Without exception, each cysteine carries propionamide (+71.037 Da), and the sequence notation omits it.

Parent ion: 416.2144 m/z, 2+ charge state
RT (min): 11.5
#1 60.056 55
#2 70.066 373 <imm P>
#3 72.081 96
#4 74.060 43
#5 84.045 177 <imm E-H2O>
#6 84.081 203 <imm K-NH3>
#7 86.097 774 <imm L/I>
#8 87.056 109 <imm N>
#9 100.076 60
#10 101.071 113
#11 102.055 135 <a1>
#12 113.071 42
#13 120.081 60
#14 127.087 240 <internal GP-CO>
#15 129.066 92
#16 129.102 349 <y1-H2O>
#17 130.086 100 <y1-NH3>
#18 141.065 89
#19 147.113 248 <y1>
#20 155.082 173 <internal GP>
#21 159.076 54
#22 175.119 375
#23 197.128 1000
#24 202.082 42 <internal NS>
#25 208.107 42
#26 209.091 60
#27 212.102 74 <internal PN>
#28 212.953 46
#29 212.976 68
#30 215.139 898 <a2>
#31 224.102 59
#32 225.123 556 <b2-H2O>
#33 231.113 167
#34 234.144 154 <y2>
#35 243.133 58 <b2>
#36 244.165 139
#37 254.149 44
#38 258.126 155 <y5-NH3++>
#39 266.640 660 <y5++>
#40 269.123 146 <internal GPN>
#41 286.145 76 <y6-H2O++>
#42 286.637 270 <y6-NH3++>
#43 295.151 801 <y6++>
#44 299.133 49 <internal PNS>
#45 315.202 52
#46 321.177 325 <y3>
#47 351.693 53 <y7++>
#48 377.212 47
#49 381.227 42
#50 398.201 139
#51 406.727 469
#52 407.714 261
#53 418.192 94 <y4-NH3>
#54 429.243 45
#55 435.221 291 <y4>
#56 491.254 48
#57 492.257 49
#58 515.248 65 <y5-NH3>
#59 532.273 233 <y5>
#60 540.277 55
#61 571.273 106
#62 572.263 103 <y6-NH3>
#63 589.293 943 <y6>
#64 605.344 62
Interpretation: ELGPNSSK, 0.99
Modified residues: none
Backbone bonds with an ion: 7 of 7
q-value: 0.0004
Protein: Calpain-1 catalytic subunit (CAPN1, Q27970)
Organism: Bos taurus
Order not fixed by the main ion series: none

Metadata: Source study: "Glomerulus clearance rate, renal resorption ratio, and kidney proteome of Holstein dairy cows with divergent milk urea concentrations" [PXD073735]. Organism(s): Bos taurus. Sample conditions: strain: German Holstein; material: kidney cortex and medulla; medium: total mixed ration, 15% crude protein. The digestion used trypsin. Mass spectrometer: Q Exactive HF.